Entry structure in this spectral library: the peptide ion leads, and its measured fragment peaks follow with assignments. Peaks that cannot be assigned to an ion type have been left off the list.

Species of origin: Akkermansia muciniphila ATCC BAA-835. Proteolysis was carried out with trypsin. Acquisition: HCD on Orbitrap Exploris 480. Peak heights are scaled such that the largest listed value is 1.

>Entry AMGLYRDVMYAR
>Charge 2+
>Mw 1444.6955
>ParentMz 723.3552
MZ|Intensity|Annotation
104.053|0.34|immonium M
136.076|0.72|immonium Y
175.090|0.25|a2
175.119|1.00|y1
229.126|0.16|y2-NH3
260.108|0.22|b3
392.191|0.15|y3-NH3
447.223|0.20|y7-NH3++
639.325|0.50|y5
679.318|0.17|y11-NH3++
714.363|0.26|parent-H2O++
714.850|0.51|parent-NH3++
736.343|0.16|y6-H2O
754.351|0.31|y6
807.382|0.40|b7
889.425|0.24|b8-NH3
893.422|0.25|y7-NH3
906.450|0.19|b8
1037.489|0.35|b9
1056.486|0.37|y8-NH3
1200.546|0.24|b10
1226.582|0.35|y10-NH3
1243.588|0.20|a11
1271.580|0.26|b11
//
Match probability: 99%

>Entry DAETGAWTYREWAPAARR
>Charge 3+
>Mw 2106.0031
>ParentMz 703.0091
MZ|Intensity|Annotation
102.055|0.43|immonium E
136.076|0.35|immonium Y
159.075|0.79|a2
169.061|0.39|b2-H2O
175.119|0.94|y1
187.071|0.80|b2
285.677|0.39|y5++
316.113|0.36|b3
414.233|0.26|y7++
570.346|0.44|y5
664.669|0.54|y17+++
688.866|0.34|y11++
697.011|0.37|parent-H2O+++
773.399|0.37|y12-NH3++
781.896|0.47|y12++
782.403|0.50|y12++ M+1
817.411|0.30|y13++
837.409|0.52|y14-NH3++
845.932|0.75|y14++
887.951|0.39|y15-NH3++
896.453|1.00|y15++
960.981|0.35|y16++
961.474|0.46|y16++ M+1
//
Match probability: 99%

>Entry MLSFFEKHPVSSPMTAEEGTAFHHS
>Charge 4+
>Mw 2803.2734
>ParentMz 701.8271
MZ|Intensity|Annotation
102.055|0.47|immonium E
104.053|0.24|immonium M
110.071|0.16|immonium H
120.081|0.09|immonium F
145.097|0.07|int(TA-CO)
173.092|0.13|int(TA)
201.087|0.13|int(AE)
207.113|0.12|int(SF-CO)
217.137|1.00|a2
229.101|0.06|int(PM)
235.108|0.07|int(SF)
241.082|0.05|int(EE-H2O)
243.109|0.26|y2
245.132|0.28|b2
259.093|0.06|int(EE)
275.125|0.07|int(HH)
314.152|0.07|b3-H2O
332.164|0.14|b3
350.164|0.06|y6++
378.675|0.09|y7++
380.167|0.31|y3
434.192|0.14|y8-H2O++
443.195|0.08|y8++
461.219|0.06|b4-H2O
498.712|0.13|y9-H2O++
507.717|0.06|y9++
527.236|0.22|y4
530.230|0.05|y15+++
543.240|0.05|y10++
598.271|0.27|y5
608.816|0.06|b10++
686.838|0.26|b12-H2O++
695.844|0.37|b12++
698.806|0.05|y13-H2O++
699.320|0.22|y6
707.807|0.11|y13++
738.339|0.18|y7-H2O
744.370|0.09|b13++
756.343|0.78|y7
809.893|0.25|b14++
851.411|0.40|b15-H2O++
860.415|0.19|b15++
867.373|0.20|y8-H2O
885.385|0.42|y8
886.926|0.12|b16-H2O++
895.936|0.14|b16++
896.434|0.21|b16++ M+1
960.456|0.18|b17++
996.413|0.13|y9-H2O
1002.491|0.19|b8-H2O
1014.426|0.26|y9
1016.458|0.05|b18-NH3++
1085.467|0.15|y10
1186.514|0.11|y11
1390.683|0.06|b12
//
Match probability: 99%

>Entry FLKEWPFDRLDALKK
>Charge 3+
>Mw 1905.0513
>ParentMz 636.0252
MZ|Intensity|Annotation
101.107|0.04|immonium K
120.081|0.46|immonium F
129.102|1.00|y1-H2O
130.086|0.14|y1-NH3
147.113|0.25|y1
159.091|0.04|immonium W
233.165|0.43|a2
242.185|0.07|int(LK)
261.159|0.10|b2
275.210|0.09|y2
422.271|0.05|y7++
444.224|0.06|int(KEW)
459.329|0.07|y4
500.282|0.04|b4-H2O
518.297|0.16|b4
549.306|0.28|y13+++
587.003|0.10|y14+++
601.848|0.31|y10++
630.021|0.06|parent-H2O+++
630.352|0.08|parent-NH3+++
685.881|0.05|y11-H2O++
686.363|0.12|b5-H2O
694.887|0.41|y11++
704.375|0.06|b5
724.364|0.04|b11++
744.362|0.04|int(PFDRLD)
750.403|0.21|y12-H2O++
759.410|0.47|y12++
814.948|0.06|y13-NH3++
816.429|0.08|b13++
823.456|0.59|y13++
879.999|0.10|y14++
1202.689|0.12|y10
//
Match probability: 99%